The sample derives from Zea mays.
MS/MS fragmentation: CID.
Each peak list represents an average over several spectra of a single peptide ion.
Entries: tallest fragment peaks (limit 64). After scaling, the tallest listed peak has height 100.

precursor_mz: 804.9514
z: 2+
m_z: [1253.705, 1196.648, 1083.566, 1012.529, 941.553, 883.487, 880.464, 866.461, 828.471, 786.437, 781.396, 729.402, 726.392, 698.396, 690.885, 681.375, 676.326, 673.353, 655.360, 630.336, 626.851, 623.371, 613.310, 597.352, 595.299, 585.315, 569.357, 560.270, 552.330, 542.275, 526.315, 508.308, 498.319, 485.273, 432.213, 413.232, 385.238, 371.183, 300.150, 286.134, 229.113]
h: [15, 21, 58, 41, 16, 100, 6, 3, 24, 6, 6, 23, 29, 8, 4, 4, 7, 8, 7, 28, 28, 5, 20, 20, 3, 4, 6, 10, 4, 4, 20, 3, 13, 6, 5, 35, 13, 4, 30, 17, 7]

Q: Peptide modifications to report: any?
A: The answer is no.

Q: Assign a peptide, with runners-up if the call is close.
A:
- LDALLAEPLLQEQR, 99%

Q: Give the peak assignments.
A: 229.11 -> b2; 300.15 -> b3; 371.18 -> LQE internal; 385.24 -> a4; 413.23 -> b4; 432.21 -> y3; 498.32 -> a5; 508.31 -> b5-H2O; 526.32 -> b5; 560.27 -> y4; 569.36 -> a6; 597.35 -> b6; 655.36 -> y11(2+); 673.35 -> y5; 690.89 -> y12(2+); 698.40 -> a7; 726.39 -> b7; 786.44 -> y6; 866.46 -> y7-NH3; 883.49 -> y7; 1012.53 -> y8; 1083.57 -> y9; 1196.65 -> y10

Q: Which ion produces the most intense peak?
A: The peak at m/z 883.487 comes from y7, that is, the last 7 residues (PLLQEQR), charge 1+.

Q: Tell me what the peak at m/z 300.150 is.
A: m/z: 300.150 | Ion: b3 | Description: the first 3 residues (LDA), charge 1+